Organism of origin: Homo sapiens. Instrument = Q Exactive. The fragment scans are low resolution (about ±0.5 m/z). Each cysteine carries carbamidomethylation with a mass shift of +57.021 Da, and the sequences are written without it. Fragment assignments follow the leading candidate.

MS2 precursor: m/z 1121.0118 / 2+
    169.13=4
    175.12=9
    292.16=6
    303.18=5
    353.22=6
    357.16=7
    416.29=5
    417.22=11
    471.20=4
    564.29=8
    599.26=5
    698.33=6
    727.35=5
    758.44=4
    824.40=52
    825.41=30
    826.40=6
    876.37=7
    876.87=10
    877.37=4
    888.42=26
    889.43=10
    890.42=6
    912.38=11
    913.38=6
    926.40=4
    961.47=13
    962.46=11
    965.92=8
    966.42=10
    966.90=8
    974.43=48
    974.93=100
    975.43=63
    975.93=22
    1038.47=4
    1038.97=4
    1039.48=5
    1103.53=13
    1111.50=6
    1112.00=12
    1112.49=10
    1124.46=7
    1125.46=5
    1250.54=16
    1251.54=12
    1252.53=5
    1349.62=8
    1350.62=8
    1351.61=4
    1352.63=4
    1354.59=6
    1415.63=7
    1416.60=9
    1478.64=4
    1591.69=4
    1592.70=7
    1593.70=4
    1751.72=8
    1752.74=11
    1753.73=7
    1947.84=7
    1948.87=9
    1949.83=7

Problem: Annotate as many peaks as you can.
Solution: 175.12 (y1); 303.18 (y2); 416.29 (y3); 965.92 (y14-H2O^2+); 974.93 (y14^2+); 975.43 (y7); 1039.48 (y15^2+); 1112.00 (parent-H2O^2+); 1349.62 (y10); 1350.62 (y10 isotope); 1478.64 (y11); 1592.70 (y12); 1593.70 (y12 isotope); 1948.87 (y14); 1949.83 (y14 isotope)

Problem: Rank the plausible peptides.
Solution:
  YELY(+79.97)NEQVFHQT(+79.97)LLKR (confidence 0.99)

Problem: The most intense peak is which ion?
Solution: The peak at m/z 974.93 is the ion y14^2+, which here means the last 14 residues (LYNEQVFHQTLLKR), charge 2+.

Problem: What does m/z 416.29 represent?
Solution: The peak at m/z 416.29 is y3: the last 3 residues (LKR), charge 1+.

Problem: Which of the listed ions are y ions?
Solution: y1, y2, y3, y7, y10, y11, y12, y14 and y15.